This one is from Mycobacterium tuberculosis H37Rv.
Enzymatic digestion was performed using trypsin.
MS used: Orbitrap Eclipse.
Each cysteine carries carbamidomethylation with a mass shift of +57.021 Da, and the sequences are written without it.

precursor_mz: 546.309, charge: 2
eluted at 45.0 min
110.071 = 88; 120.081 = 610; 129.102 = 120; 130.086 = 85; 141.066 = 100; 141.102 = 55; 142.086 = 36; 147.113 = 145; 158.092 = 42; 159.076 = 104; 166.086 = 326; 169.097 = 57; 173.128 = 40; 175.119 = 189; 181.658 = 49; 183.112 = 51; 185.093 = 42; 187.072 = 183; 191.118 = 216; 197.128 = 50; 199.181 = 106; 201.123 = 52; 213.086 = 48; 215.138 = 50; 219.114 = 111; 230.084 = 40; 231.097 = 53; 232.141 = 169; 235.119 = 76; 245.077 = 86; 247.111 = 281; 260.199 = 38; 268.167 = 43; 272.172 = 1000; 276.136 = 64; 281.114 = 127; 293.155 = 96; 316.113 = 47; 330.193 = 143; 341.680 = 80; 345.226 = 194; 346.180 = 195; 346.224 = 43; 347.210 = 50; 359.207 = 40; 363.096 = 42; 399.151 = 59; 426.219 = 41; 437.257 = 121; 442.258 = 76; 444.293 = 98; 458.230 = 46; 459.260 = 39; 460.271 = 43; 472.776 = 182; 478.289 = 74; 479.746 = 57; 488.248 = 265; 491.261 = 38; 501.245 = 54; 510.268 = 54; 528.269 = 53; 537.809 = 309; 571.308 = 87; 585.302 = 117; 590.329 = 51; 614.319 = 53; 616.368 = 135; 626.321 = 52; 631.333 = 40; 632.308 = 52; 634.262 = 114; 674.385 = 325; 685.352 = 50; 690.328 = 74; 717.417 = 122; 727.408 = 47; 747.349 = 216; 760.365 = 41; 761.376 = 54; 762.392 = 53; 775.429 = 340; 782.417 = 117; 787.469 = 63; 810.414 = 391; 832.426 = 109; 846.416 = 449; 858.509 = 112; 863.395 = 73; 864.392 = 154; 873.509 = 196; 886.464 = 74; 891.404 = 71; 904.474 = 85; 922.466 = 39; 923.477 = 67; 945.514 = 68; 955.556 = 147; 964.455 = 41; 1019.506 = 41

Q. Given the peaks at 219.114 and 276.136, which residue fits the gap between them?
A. The gap is 57.022, which matches glycine (G), residue mass 57.021.

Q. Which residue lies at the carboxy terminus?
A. That is lysine (K).

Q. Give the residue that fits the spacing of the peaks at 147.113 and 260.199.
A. A difference of 113.086 is observed; it matches leucine or isoleucine (L/I), residue mass 113.084.

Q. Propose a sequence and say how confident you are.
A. FAGVKEEAIK
Match probability: 99%

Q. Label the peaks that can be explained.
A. 120.08: immonium F | 129.10: y1-H2O | 130.09: y1-NH3 | 147.11: y1 | 191.12: a2 | 219.11: b2 | 260.20: y2 | 276.14: b3 | 359.21: y6^2+ | 437.26: y8^2+ | 460.27: y4 | 472.78: y9^2+ | 571.31: y5-H2O | 717.42: y6 | 761.38: b7 | 832.43: b8 | 873.51: y8 | 945.51: b9
Likely interfering peptide: ADETETVLGR/2 at m/z 545.77, with 175.12: y1 | 187.07: b2 | 232.14: y2 | 316.11: b3 | 345.23: y3 | 444.29: y4 | 674.39: y6 | 775.43: y7 | 904.47: y8 | 1019.51: y9